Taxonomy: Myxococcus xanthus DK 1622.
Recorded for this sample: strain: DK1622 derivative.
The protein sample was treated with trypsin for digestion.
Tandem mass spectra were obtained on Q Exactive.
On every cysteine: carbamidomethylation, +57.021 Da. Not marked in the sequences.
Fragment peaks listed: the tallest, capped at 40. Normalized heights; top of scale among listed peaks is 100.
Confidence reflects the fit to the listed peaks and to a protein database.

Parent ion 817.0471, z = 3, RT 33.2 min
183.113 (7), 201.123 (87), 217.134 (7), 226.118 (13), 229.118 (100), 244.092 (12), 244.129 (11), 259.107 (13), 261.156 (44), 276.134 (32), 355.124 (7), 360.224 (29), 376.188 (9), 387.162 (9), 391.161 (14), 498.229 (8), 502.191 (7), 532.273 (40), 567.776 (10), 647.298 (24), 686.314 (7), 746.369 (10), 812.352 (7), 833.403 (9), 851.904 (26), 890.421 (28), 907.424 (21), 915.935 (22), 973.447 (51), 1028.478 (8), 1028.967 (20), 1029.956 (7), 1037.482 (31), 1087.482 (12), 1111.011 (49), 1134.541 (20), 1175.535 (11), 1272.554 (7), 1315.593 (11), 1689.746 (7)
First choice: VEFQDQAPRDEPFGSVDGDVNK
Certainty: 99%
Could also be: none found
Elemental formula: C105H157N29O39 | Theoretical neutral mass: 2448.1193 Da | Error: +0.1 ppm | Cleavages seen: 15 of 21 | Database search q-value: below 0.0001 | Precursor neutral mass: 2448.119 Da | Order not shown by the fragments: A7-E11, G18-D19, N21-K22
Fragment assignments:
- a2, 201.123
- b2, 229.118
- internal QD, 244.092
- y2-NH3, 244.129
- y2, 261.156
- internal FQ, 276.134
- y3, 360.224
- b3, 376.188
- internal FQD, 391.161
- internal PRDE, 498.229
- y5, 532.273
- y11²⁺, 567.776
- y6, 647.298
- y7, 746.369
- y8, 833.403
- y16²⁺, 851.904
- y9, 890.421
- y17-NH3²⁺, 907.424
- y17²⁺, 915.935
- y18²⁺, 973.447
- y19-H2O²⁺, 1028.478
- y19-NH3²⁺, 1028.967
- y10, 1037.482
- y20²⁺, 1111.011
- y11, 1134.541
- y21²⁺, 1175.535
- b11, 1315.593